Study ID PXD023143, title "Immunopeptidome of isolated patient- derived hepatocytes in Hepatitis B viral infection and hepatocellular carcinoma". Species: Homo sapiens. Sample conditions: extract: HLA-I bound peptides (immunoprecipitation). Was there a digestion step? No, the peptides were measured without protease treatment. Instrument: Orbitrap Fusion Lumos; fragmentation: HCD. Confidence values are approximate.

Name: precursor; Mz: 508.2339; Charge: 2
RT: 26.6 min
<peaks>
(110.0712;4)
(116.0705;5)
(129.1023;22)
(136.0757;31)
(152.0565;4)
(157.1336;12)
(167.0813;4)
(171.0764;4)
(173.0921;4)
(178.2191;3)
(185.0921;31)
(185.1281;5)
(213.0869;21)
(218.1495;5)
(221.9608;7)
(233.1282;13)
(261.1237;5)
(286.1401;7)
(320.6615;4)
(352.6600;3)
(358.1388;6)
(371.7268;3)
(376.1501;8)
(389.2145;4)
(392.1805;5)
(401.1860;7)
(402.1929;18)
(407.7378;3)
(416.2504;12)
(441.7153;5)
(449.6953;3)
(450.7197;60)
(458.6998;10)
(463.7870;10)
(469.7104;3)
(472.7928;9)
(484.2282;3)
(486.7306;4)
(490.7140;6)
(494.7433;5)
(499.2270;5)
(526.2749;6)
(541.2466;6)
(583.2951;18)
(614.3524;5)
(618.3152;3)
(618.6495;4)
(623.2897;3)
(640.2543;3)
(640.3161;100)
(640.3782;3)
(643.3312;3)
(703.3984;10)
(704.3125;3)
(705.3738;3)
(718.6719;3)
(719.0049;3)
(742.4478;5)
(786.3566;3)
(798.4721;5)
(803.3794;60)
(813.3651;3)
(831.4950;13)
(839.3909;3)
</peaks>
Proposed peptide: DPYGGHRDV
Conf.: 99%
Mods: none
Chemical formula: C43H62N14O15
Precursor mass error: +1.3 ppm
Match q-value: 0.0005
Protein match: Mediator of RNA polymerase II transcription subunit 13-like (MED13L, Q71F56)
Position in protein: 1410-1418
Observed mass: 1014.453 Da
Interpreted peaks:
<peaks>
(110.0712;4) "H immonium"
(116.0705;5) "n/a"
(129.1023;22) "n/a"
(136.0757;31) "Y immonium"
(152.0565;4) "n/a"
(157.1336;12) "n/a"
(167.0813;4) "n/a"
(171.0764;4) "n/a"
(173.0921;4) "n/a"
(178.2191;3) "n/a"
(185.0921;31) "a2"
(185.1281;5) "n/a"
(213.0869;21) "b2"
(218.1495;5) "n/a"
(221.9608;7) "n/a"
(233.1282;13) "PY-CO internal"
(261.1237;5) "PY internal"
(286.1401;7) "n/a"
(320.6615;4) "y6++"
(352.6600;3) "n/a"
(358.1388;6) "b3-H2O"
(371.7268;3) "n/a"
(376.1501;8) "b3"
(389.2145;4) "y3"
(392.1805;5) "b7++"
(401.1860;7) "n/a"
(402.1929;18) "y7++"
(407.7378;3) "n/a"
(416.2504;12) "n/a"
(441.7153;5) "y8-H2O++"
(449.6953;3) "b8++"
(450.7197;60) "y8++"
(458.6998;10) "n/a"
(463.7870;10) "n/a"
(469.7104;3) "n/a"
(472.7928;9) "n/a"
(484.2282;3) "n/a"
(486.7306;4) "n/a"
(490.7140;6) "n/a"
(494.7433;5) "n/a"
(499.2270;5) "p-H2O++"
(526.2749;6) "y4"
(541.2466;6) "n/a"
(583.2951;18) "y5"
(614.3524;5) "n/a"
(618.3152;3) "n/a"
(618.6495;4) "n/a"
(623.2897;3) "y6-NH3"
(640.2543;3) "n/a"
(640.3161;100) "y6"
(640.3782;3) "n/a"
(643.3312;3) "n/a"
(703.3984;10) "n/a"
(704.3125;3) "n/a"
(705.3738;3) "n/a"
(718.6719;3) "n/a"
(719.0049;3) "n/a"
(742.4478;5) "n/a"
(786.3566;3) "y7-NH3"
(798.4721;5) "n/a"
(803.3794;60) "y7"
(813.3651;3) "n/a"
(831.4950;13) "n/a"
(839.3909;3) "n/a"
</peaks>